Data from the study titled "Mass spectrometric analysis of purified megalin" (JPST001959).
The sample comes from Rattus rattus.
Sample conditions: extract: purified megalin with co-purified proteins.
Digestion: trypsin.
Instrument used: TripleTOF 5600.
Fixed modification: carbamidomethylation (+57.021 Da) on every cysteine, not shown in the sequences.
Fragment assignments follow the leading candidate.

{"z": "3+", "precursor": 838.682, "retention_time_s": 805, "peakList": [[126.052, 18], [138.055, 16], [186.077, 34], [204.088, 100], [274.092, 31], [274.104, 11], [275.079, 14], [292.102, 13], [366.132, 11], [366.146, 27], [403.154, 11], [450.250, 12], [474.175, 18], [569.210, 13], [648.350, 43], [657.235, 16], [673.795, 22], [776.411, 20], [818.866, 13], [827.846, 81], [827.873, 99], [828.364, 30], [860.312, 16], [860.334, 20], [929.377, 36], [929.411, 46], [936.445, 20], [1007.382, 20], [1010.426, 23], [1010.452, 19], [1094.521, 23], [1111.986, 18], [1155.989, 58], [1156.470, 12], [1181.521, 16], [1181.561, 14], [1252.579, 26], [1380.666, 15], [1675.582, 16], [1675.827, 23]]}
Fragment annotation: HexNAc fragment oxonium 138.06 | HexNAc-H2O oxonium 186.08 | HexNAc oxonium 204.09 | NeuAc-H2O oxonium 274.09 | b2 275.08 | NeuAc oxonium 292.10 | HexHexNAc oxonium 366.15 | y3 450.25 | b4 474.18 | y5 648.35 | HexHexNAcNeuAc oxonium 657.24 | y6 776.41 | Y0 2+ 827.85 | Y1 2+ 929.41 | y7 936.45 | b9 1007.38 | y9 1094.52 | y10 1181.52 | y11 1252.58
Putative peptide: NCQASGTCQPTQFR with O-linked sugar of composition HexNAc2Hex1NeuAc1 (+859.307 Da) (unlocalised) (confidence 90%)
Observed mass: 2513.024 Da